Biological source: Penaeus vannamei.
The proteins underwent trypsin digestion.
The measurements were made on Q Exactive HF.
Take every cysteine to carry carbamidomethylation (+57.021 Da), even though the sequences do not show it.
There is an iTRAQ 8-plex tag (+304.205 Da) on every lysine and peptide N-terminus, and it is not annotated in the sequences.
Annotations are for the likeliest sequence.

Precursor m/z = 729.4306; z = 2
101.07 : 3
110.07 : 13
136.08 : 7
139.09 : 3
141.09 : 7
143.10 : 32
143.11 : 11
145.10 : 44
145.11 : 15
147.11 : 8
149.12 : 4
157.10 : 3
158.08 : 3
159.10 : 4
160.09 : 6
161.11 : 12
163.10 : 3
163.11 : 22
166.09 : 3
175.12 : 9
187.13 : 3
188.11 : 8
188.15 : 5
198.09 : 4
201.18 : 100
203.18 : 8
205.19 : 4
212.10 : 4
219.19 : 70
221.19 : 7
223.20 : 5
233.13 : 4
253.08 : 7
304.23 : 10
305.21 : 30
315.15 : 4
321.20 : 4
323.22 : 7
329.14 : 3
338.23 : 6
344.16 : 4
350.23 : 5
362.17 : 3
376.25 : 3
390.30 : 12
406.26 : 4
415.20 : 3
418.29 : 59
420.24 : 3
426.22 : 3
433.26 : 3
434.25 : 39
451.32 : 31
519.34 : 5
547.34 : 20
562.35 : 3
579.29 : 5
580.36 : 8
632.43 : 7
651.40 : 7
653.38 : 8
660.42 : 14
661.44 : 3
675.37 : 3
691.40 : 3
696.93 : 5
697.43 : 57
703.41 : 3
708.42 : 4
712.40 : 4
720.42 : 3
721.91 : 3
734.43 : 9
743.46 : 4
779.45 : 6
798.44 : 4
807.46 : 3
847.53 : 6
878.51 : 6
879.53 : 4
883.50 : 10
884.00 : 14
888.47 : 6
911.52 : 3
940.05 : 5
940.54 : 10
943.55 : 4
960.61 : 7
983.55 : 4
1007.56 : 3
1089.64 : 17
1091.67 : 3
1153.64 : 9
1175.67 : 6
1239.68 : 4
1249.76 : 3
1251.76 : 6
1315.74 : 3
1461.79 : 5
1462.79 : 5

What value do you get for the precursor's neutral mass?
1456.847 Da, where the mass equals 2 times (m/z − 1.00728).

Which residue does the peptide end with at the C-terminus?
K = lysine.

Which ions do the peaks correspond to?
y1 451.32
y2 580.36
y3 651.40
y4 798.44
y5 911.52
b1 434.25
b2 547.34
b3 660.42
b4 807.46
b5 878.51
b6 1007.56
y2-H2O 562.35
y4-CH4SO 734.43
y5-CH4SO 847.53
y6-CH4SO 960.61
b4-CH4SO 743.46
a1 406.26
a2 519.34
a3 632.43
p-CH4SO^2+ 697.43
p-H2O^2+ 720.42
intact tag 305.21

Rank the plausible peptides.
EIIM(ox)AEK (prob. 99%)

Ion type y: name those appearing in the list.
y1, y2, y3, y4 and y5.

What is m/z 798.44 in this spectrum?
m/z 798.44 represents y4, namely the last 4 residues (MAEK), charge 1+.